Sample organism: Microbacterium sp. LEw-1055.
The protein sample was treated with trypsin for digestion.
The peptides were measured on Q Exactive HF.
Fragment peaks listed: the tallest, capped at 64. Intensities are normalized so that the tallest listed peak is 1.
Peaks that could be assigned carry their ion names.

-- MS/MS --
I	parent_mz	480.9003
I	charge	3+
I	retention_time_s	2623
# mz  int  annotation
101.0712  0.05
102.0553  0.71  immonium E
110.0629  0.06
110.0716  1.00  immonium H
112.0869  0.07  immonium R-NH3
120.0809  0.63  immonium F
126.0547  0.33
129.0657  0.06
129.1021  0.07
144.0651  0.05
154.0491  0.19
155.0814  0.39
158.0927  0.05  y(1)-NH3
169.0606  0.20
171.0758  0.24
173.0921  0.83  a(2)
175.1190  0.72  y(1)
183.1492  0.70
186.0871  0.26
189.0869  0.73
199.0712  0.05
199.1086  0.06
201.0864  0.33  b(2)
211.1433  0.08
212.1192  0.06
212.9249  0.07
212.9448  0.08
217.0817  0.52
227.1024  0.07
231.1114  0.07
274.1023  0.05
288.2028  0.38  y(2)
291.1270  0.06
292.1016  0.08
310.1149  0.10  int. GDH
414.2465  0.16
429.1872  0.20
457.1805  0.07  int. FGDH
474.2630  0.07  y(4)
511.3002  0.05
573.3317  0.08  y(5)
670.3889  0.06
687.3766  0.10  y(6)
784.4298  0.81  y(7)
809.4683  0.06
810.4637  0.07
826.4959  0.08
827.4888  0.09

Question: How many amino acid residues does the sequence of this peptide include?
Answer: The peptide has 13 residues.

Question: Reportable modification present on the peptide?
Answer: None.

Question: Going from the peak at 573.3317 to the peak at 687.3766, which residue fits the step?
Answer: Observed difference: 114.0449. Matching residue: asparagine (N). Residue mass: 114.0429.

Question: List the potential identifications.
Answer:
* AEFGDHPNVGEIR [0.99]

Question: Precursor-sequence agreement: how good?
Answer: That is an error of -0.2 ppm, since the calculated m/z is 480.9004.